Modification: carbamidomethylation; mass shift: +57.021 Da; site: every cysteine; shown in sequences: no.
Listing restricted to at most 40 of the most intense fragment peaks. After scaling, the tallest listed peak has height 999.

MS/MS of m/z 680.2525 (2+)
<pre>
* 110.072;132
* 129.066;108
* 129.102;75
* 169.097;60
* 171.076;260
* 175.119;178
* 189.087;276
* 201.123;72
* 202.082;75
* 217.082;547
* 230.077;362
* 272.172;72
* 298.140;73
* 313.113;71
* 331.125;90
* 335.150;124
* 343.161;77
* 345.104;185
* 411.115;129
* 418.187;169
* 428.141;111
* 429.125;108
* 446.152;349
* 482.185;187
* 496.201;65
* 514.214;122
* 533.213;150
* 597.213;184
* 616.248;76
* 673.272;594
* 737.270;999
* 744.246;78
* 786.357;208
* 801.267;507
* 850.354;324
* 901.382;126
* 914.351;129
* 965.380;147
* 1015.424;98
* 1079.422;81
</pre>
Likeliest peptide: TDNDLGM(ox)DM(ox)CR (99%)
Modified residues: oxidation on M7 and oxidation on M9
Calculated mass: 1358.4901 Da
Matched intensity: 65%
Ion assignments: 175.119 -> y1, 189.087 -> a2, 217.082 -> b2, 313.113 -> b3-18, 331.125 -> b3, 335.150 -> y2, 343.161 -> int(NDL), 345.104 -> int(DND), 418.187 -> y3-64, 428.141 -> b4-18, 429.125 -> b4-17, 446.152 -> b4, 482.185 -> y3, 533.213 -> y4-64, 597.213 -> y4, 737.270 -> y6-64, 744.246 -> y5, 801.267 -> y6, 850.354 -> y7-64, 914.351 -> y7, 965.380 -> y8-64, 1079.422 -> y9-64

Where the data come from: Organisms in this study: Spodoptera frugiperda and Trichoplusia ni. Experimental condition: strain: Sf21; material: cells; extract: tryptic peptides, high pH reversed-phase prefractionated; method: MaxQuant Andromeda peak list, HCD FTMS. Enzyme used for proteolysis: trypsin. These are deconvoluted peaks, so an ion of higher charge, the precursor included, can appear at its 1+ m/z.